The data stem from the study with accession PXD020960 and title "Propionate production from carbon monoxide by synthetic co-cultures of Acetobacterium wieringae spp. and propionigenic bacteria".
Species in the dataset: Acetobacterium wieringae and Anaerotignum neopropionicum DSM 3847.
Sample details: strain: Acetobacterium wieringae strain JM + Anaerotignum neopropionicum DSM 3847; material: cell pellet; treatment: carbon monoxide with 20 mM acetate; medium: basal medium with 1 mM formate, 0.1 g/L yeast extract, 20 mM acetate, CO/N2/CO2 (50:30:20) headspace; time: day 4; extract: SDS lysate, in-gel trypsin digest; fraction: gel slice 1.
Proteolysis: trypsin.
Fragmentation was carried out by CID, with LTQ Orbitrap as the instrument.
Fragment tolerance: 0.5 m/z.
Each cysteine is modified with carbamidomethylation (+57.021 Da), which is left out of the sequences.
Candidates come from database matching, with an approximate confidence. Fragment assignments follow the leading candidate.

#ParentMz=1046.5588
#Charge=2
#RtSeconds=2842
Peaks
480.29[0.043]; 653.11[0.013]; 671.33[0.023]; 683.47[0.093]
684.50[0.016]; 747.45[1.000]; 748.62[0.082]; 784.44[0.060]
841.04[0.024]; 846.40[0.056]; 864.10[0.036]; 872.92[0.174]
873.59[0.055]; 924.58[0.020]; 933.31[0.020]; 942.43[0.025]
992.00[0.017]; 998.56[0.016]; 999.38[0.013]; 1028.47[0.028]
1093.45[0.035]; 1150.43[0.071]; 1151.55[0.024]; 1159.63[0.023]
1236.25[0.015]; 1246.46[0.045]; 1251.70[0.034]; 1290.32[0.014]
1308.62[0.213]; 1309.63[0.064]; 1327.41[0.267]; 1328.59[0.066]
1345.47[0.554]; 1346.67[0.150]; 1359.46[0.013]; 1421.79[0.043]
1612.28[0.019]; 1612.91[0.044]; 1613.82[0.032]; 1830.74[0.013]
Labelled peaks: 480.29 [y4] | 747.45 [y7] | 846.40 [y8] | 1093.45 [y10] | 1150.43 [y11] | 1251.70 [y12] | 1308.62 [y13] | 1421.79 [y14] | 872.92 [y17 2+] | 671.33 [b6] | 784.44 [b7] | 942.43 [b9] | 1159.63 [b11] | 1246.46 [b12] | 1345.47 [b13] | 1612.91 [b16] | 864.10 [y17-H2O 2+] | 924.58 [b9-H2O] | 1327.41 [b13-H2O] | 748.62 [y7 M+1] | 1151.55 [y11 M+1] | 1309.63 [y13 M+1] | 1328.59 [b13-H2O M+1] | 1613.82 [b16 M+1]
Leading candidate: SFIPLLIGTGCSVPGIM[Oxidation]ASR
Conf.: 90%
Modified residues: oxidation on M17; Calculated monoisotopic mass: 2091.0857 Da; Precursor mass error: +8.3 ppm; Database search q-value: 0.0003; Observed mass: 2091.103 Da